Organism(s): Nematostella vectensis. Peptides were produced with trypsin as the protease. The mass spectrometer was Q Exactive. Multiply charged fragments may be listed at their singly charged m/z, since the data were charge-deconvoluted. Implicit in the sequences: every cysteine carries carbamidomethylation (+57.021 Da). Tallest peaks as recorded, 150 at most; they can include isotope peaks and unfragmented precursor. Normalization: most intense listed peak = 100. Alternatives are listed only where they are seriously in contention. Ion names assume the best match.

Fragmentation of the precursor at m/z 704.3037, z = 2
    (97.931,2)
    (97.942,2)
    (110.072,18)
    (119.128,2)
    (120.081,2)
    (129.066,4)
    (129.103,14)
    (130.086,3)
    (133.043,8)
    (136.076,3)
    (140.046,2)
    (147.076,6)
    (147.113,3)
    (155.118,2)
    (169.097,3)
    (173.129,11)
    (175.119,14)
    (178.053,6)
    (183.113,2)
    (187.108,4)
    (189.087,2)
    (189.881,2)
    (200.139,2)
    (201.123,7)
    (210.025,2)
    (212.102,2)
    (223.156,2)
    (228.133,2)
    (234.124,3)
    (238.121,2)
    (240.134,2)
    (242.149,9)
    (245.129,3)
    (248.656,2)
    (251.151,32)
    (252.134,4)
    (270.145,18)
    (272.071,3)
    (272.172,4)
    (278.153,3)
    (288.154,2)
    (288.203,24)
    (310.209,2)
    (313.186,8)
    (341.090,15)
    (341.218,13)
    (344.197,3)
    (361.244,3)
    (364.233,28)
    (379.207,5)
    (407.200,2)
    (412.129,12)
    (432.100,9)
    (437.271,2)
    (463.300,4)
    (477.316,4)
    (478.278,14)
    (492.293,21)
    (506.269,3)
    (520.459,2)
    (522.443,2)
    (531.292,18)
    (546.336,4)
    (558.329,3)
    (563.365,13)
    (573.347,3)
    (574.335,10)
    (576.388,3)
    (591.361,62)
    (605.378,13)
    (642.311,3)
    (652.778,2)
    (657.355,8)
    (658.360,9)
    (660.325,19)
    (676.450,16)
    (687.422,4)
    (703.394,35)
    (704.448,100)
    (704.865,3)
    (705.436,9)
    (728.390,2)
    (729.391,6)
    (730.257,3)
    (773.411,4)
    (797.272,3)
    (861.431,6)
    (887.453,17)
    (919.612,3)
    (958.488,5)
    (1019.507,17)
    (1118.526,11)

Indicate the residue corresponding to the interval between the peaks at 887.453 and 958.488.
Here the gap is 71.035, a match for alanine (A) with its residue mass of 71.037.

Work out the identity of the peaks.
- y1 +R, 175.119
- y2 +L, 288.203
- y5 +GAD, 531.292
- y6 +E, 660.325
- y7 +I, 773.411
- y8 +N, 887.453
- y9 +A, 958.488
- y10 +C, 1118.526
- y6-H2O, 642.311
- b2-H2O, 272.071
- b3-H2O, 432.100
- b6-H2O, 730.257
- imm C(cam), 133.043

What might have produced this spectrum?
ECCANIEGADLR
How sure: 0.99